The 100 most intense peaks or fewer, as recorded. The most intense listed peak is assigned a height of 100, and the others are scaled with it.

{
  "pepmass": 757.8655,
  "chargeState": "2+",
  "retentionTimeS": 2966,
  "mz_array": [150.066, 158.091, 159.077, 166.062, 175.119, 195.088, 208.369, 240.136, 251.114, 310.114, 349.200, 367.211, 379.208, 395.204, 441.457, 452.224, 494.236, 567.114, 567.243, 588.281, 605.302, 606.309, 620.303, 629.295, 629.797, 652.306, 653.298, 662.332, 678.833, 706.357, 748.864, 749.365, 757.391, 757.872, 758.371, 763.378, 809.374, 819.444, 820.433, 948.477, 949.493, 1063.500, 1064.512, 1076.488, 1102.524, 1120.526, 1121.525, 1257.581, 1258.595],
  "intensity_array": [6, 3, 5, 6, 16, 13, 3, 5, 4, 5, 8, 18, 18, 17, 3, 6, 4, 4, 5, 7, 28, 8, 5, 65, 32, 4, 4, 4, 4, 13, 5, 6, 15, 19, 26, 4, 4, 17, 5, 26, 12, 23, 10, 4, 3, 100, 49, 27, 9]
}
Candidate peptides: {"GTVHGDELTPEGFR": 0.99}
Mods: none
Elemental formula: C65H99N19O23
Explained intensity: 79%
Backbone bonds with an ion: 10 of 13
Taxon: Cupriavidus metallidurans
Neutral mass: 1513.716 Da
Identified fragments:
- 158.091: y1-NH3
- 159.077: b2
- 175.119: y1
- 195.088: internal HG
- 240.136: b3-H2O
- 310.114: internal HGD
- 367.211: a4
- 379.208: y3
- 395.204: b4
- 452.224: b5
- 567.243: b6
- 588.281: y5-NH3
- 605.302: y5
- 606.309: y5 iso1
- 629.295: y11²⁺
- 629.797: y11²⁺ iso1
- 678.833: y12²⁺
- 706.357: y6
- 748.864: parent-H2O²⁺
- 749.365: parent-H2O²⁺ iso1
- 809.374: b8
- 819.444: y7
- 948.477: y8
- 1063.500: y9
- 1064.512: y9 iso1
- 1102.524: y10-H2O
- 1120.526: y10
- 1121.525: y10 iso1
- 1257.581: y11
- 1258.595: y11 iso1

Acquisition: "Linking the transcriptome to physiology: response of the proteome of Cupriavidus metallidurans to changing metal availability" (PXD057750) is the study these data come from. The sample comes from Cupriavidus metallidurans CH34. The proteins underwent trypsin digestion. MS2 spectra: HCD, acquired on Orbitrap Exploris 480.